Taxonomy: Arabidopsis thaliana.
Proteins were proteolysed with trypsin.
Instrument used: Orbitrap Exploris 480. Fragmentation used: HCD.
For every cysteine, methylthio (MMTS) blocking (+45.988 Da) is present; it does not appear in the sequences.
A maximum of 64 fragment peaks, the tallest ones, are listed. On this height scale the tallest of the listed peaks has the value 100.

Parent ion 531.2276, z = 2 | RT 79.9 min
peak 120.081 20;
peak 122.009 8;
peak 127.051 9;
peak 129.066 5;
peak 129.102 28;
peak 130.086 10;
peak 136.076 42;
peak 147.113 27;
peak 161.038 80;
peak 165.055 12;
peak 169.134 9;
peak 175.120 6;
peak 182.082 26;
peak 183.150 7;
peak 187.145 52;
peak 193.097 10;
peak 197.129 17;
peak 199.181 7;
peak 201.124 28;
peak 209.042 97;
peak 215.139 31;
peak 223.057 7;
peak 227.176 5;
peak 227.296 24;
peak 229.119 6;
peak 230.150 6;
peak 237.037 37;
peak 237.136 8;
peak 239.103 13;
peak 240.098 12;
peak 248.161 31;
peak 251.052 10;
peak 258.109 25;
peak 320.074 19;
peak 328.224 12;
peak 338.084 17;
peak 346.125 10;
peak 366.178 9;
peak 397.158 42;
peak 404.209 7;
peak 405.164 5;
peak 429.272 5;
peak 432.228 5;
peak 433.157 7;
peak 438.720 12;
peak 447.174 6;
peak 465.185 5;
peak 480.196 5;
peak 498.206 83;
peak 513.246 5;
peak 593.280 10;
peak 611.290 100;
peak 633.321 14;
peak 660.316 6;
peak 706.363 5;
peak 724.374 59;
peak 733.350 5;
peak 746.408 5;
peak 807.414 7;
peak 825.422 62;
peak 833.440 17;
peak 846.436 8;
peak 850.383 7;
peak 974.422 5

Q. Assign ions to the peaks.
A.
ion	m/z
y_1	147.113
y_2	248.161
y_3	397.158
y_4	498.206
y_5	611.290
y_6	724.374
y_7	825.422
y_8	974.422
b_2	237.037
b_3	338.084
y_1-18	129.102
y_1-17	130.086
y_2-18	230.150
y_4-18	480.196
y_5-18	593.280
y_6-18	706.363
y_7-18	807.414
y_7-18(2+)	404.209
b_3-18	320.074
b_4-18	433.157
a_2	209.042
internal TL-28	187.145
internal TL-18	197.129
internal LL-28	199.181
internal TL	215.139
internal CT-28	223.057
internal LL	227.176
internal CT	251.052
internal TLL	328.224
internal TLLT	429.272
internal LTCT	465.185

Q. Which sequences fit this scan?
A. SCTLLTCTK, probability 99%

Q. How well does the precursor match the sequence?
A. -1.8 ppm, based on a calculated m/z of 531.2285.

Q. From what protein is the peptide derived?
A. Transducin/WD40 repeat-like superfamily protein (At1g29320, A0A1P8AW47), residues 123 to 131 (shared; other genes: 1).

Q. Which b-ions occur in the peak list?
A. b2 and b3.

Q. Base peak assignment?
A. Peak m/z 611.290 -> y_5: the last 5 residues (LTCTK), charge 1+.